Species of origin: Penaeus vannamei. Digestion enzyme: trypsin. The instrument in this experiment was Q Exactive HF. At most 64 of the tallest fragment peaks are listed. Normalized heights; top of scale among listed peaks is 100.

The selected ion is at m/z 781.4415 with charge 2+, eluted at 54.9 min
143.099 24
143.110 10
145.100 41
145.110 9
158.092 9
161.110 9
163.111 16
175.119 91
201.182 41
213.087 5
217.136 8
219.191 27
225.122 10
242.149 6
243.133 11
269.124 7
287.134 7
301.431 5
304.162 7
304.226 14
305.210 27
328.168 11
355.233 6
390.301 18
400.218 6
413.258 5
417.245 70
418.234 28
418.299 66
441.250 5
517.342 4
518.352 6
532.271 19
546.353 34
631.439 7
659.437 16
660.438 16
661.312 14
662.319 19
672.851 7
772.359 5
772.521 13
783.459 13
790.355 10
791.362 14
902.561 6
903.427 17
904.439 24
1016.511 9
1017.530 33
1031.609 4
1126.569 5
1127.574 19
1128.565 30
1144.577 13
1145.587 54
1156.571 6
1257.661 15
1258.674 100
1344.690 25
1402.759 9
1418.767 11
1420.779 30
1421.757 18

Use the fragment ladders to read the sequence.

The precursor ion (m/z 781.4415, charge 2+) has a neutral mass of 1560.868 Da.

y-ion series, C-terminus onward, starting at 19.018 (water plus a proton):
y1 175.119: +156.101 = R
y2 304.162: +129.043 = E
y3 417.245: +113.083 = L/I
y4 532.271: +115.026 = D
y5 661.312: +129.041 = E
y6 790.355: +129.043 = E
y7 903.427: +113.072 = L/I
y8 1016.511: +113.084 = L/I
y9 1144.577: +128.066 = Q
Step from the final y ion to the whole peptide (MH+): 417.30 = L/I with the terminal +304.21

The b-ion series, read from the N-terminus, with a start of 1.007 (one proton):
b1 418.299: +417.292 = L/I with the terminal +304.21
b2 546.353: +128.054 = Q
b3 659.437: +113.084 = L/I
b4 772.521: +113.084 = L/I

Spectrum assigned to [iTRAQ8plex]-IQLLEEDLER (calc. 1560.867 Da). The masses do not tell L from I, so that choice is not read from the ladders.

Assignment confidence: 99%
What each peak is:
158.092 → y1-NH3
175.119 → y1
287.134 → y2-NH3
304.162 → y2
305.210 → intact tag
355.233 → internal QLL
390.301 → a1
400.218 → y3-NH3
417.245 → y3
418.299 → b1
518.352 → a2
532.271 → y4
546.353 → b2
631.439 → a3
659.437 → b3
661.312 → y5
772.359 → y6-H2O
772.521 → b4
790.355 → y6
903.427 → y7
1016.511 → y8
1126.569 → y9-H2O
1127.574 → y9-NH3
1144.577 → y9